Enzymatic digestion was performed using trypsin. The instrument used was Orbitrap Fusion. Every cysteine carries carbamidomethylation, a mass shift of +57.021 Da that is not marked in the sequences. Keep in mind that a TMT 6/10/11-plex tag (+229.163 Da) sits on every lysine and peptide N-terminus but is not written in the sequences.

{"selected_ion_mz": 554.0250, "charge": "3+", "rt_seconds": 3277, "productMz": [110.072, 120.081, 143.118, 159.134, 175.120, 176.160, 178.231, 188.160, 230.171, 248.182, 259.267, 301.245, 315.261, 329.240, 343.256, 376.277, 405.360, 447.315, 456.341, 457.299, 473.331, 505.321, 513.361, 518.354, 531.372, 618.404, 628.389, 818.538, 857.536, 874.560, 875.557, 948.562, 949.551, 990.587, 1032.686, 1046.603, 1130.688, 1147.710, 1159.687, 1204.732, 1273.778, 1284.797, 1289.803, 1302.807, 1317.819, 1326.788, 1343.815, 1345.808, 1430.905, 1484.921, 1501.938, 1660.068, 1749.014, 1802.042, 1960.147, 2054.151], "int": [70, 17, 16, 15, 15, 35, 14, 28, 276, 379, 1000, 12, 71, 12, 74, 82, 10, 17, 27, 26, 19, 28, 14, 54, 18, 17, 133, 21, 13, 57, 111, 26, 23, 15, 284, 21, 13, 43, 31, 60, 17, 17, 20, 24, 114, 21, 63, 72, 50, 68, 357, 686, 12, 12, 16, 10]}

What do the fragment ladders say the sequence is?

The neutral mass calculated from the precursor m/z 554.0250 and charge 3+ is 1659.053 Da.

The y series is read from the C-terminus and starts from water plus a proton (19.018):
y1 376.277: +357.259 = K(+229.16)
y2 505.321: +129.044 = E
y3 618.404: +113.083 = L/I
y5 1032.686: +414.282 = maybe G + K(+229.16); order not shown
y6 1147.710: +115.024 = perhaps D
y7 1204.732: +57.022 = G
y8 1317.819: +113.087 = L/I
From the final y ion to the full peptide (MH+): 342.24 = L/I with the terminal +229.16

From the N-terminus, the b series, with one proton (1.007) as its origin:
b1 343.256: +342.249 = L/I with the terminal +229.16
b2 456.341: +113.085 = L/I
b3 513.361: +57.020 = G
b4 628.389: +115.028 = perhaps D
b? 1284.797: +656.408 = residues left unassigned
Whole peptide (MH+, less water) minus the last b ion: 357.25 = K(+229.16)

The steps fix LLG[gap 115.028][gap 414.282]LEK, where a mass stands for residues that they leave open. L stands for leucine or isoleucine, which have the same mass.

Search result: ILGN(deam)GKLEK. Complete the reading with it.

The gap of 115.028 is N(deam), calculated 115.027.
The gap of 414.282 is GK(tmt), calculated 414.279.
The whole peptide comes to 1659.054 Da, against 1659.053 measured.

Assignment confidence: very strong, 99%
Identified fragments: prec = 1660.068, y(5) = 1032.686, tag ion = 230.171, b(4) = 628.389, y(8) = 1317.819, y(1) = 376.277, b(1) = 343.256, a(1) = 315.261, y(7) = 1204.732, y(6) = 1147.710, y(2) = 505.321, b(2) = 456.341, b(8) = 1284.797, y(3) = 618.404, b(3) = 513.361, y(6)-NH3 = 1130.688